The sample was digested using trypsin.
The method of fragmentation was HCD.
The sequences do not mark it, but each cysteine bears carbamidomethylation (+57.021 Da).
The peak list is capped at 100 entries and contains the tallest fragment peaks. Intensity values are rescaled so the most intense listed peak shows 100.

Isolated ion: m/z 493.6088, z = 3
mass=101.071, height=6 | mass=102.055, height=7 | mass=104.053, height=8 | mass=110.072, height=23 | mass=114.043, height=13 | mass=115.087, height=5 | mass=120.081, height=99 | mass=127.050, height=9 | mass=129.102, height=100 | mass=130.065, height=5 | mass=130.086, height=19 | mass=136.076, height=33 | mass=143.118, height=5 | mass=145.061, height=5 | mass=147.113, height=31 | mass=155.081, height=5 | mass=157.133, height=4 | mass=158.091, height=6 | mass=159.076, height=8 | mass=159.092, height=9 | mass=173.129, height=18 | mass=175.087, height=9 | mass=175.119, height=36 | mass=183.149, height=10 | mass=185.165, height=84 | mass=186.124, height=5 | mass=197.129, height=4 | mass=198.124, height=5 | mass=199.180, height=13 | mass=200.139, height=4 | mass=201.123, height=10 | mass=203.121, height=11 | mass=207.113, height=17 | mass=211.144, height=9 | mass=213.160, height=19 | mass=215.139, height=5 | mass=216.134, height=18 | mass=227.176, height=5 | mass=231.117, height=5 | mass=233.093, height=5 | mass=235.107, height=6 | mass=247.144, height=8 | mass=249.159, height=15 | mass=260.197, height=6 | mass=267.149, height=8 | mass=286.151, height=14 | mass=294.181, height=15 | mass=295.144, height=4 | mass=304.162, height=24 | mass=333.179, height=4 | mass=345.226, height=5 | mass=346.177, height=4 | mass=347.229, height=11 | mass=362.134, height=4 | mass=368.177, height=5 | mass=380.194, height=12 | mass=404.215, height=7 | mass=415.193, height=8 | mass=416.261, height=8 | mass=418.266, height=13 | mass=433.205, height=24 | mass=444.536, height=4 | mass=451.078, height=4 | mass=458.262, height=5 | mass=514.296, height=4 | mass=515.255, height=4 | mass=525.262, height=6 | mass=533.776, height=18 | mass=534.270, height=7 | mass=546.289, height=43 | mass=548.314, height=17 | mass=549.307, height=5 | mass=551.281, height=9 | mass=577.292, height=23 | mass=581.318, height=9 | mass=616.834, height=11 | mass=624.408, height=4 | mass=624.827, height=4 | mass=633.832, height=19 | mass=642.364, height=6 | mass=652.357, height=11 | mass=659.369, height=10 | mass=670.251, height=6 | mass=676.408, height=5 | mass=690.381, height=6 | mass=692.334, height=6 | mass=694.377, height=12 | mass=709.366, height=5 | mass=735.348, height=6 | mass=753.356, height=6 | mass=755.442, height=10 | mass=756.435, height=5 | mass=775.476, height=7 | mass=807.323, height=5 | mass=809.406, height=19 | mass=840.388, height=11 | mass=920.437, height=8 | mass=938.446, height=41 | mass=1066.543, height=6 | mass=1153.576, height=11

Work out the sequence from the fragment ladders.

The precursor has m/z 493.6088 and charge 3+, which gives a neutral mass of 1477.805 Da.

y ladder (C-terminus first), start = water + proton (19.018):
y1 147.113: +128.095 = K
y2 260.197: +113.084 = L/I
y3 347.229: +87.032 = S
y4 418.266: +71.037 = A
y6 694.377: +276.111 = perhaps E + F (order unknown)
y7 809.406: +115.029 = D
y8 938.446: +129.040 = E
y9 1066.543: +128.097 = K
y10 1153.576: +87.033 = S
From: last y ion; to: whole peptide (MH+); difference: 325.24 = unidentified residues

So far the sequence reads [325.24 Da]SKED[276.111 Da]ASLK, with masses in place of the unread parts. L = Leu or Ile.

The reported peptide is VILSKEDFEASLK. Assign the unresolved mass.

325.24: VIL, 325.237 by calculation
276.111: FE, 276.111 by calculation
Peptide mass: 1477.803 Da (calculated).

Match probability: 0.99
Ions assigned: y1+ (147.113) | y2+ (260.197) | y3+ (347.229) | y4+ (418.266) | y6+ (694.377) | y7+ (809.406) | y8+ (938.446) | y9+ (1066.543) | y9++ (533.776) | y10+ (1153.576) | y10++ (577.292) | y11++ (633.832) | y12++ (690.381) | b2+ (213.160) | y1-H2O+ (129.102) | y1-NH3+ (130.086) | y4-NH3++ (201.123) | y8-H2O+ (920.437) | y9-NH3++ (525.262) | y11-H2O++ (624.827) | a2+ (185.165) | int(LSKE) (458.262) | immonium E (102.055) | immonium F (120.081)